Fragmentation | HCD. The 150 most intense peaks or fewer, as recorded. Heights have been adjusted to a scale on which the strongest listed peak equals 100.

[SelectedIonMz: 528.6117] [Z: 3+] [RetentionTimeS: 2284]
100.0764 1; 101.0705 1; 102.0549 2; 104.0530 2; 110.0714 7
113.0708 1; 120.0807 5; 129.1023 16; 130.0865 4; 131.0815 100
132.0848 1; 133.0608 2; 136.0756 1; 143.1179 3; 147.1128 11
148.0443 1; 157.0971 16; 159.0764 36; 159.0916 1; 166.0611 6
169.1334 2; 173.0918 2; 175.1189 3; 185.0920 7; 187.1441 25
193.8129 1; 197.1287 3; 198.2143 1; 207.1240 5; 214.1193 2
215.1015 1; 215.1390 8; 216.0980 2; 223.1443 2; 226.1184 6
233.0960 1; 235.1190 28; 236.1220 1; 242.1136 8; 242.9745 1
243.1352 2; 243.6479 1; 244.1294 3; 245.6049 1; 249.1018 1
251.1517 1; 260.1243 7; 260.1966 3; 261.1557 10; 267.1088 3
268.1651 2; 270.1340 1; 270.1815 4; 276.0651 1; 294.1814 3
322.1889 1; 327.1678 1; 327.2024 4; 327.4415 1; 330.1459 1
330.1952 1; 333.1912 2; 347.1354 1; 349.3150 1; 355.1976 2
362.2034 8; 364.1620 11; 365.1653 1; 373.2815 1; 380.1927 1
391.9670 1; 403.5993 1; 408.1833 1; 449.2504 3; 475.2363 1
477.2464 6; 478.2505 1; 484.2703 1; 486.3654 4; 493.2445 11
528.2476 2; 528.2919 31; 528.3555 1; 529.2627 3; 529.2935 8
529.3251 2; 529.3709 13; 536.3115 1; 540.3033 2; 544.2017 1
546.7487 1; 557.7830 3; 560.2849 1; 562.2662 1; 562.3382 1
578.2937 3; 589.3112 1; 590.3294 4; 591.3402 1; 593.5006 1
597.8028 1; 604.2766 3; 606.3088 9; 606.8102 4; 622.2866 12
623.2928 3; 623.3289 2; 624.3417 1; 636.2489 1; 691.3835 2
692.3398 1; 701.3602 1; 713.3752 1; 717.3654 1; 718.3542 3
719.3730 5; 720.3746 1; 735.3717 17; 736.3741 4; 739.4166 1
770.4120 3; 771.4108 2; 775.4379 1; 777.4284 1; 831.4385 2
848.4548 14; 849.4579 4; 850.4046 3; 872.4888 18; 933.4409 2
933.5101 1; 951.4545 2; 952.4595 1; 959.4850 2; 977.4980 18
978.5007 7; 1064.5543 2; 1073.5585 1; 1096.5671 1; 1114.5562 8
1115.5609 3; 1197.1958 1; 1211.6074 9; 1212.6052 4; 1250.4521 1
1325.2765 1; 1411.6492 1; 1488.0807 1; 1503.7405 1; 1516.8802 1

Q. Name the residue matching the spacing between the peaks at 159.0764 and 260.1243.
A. The difference is 101.0479, which corresponds to threonine (T), residue mass 101.0477.

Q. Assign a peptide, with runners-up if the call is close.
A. SATLPHEILEMTNK, firm

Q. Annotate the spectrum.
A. 147.1128 [y1], 261.1557 [y2], 131.0815 [y2 2+], 362.2034 [y3], 493.2445 [y4], 622.2866 [y5], 735.3717 [y6], 848.4548 [y7], 977.4980 [y8], 1114.5562 [y9], 557.7830 [y9 2+], 1211.6074 [y10], 606.3088 [y10 2+], 713.3752 [y12 2+], 159.0764 [b2], 260.1243 [b3], 129.1023 [y1-H2O], 130.0865 [y1-NH3], 244.1294 [y2-NH3], 173.0918 [y3-NH3 2+], 475.2363 [y4-H2O], 604.2766 [y5-H2O], 717.3654 [y6-H2O], 959.4850 [y8-H2O], 242.1136 [b3-H2O], 355.1976 [b4-H2O], 589.3112 [b6-H2O], 718.3542 [b7-H2O], 831.4385 [b8-H2O], 1073.5585 [b10-H2O], 187.1441 [internal TL-CO], 197.1287 [internal TL-H2O], 207.1240 [internal PH-CO], 215.1390 [internal TL], 216.0980 [internal TN], 233.0960 [internal MT], 235.1190 [internal PH], 243.1352 [internal EI], 267.1088 [internal HE], 347.1354 [internal MTN], 364.1620 [internal PHE], 380.1927 [internal HEI], 449.2504 [internal TLPH], 477.2464 [internal LPHE], 590.3294 [internal PHEIL], 719.3730 [internal PHEILE], 102.0549 [imm E], 104.0530 [imm M], 110.0714 [imm H], 236.1220 [internal PH isotope], 365.1653 [internal PHE isotope], 478.2505 [internal LPHE isotope], 606.8102 [y10 2+ isotope], 623.2928 [y5 isotope], 720.3746 [internal PHEILE isotope], 736.3741 [y6 isotope], 849.4579 [y7 isotope], 978.5007 [y8 isotope], 1115.5609 [y9 isotope], 1212.6052 [y10 isotope]

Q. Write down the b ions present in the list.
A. b2 and b3.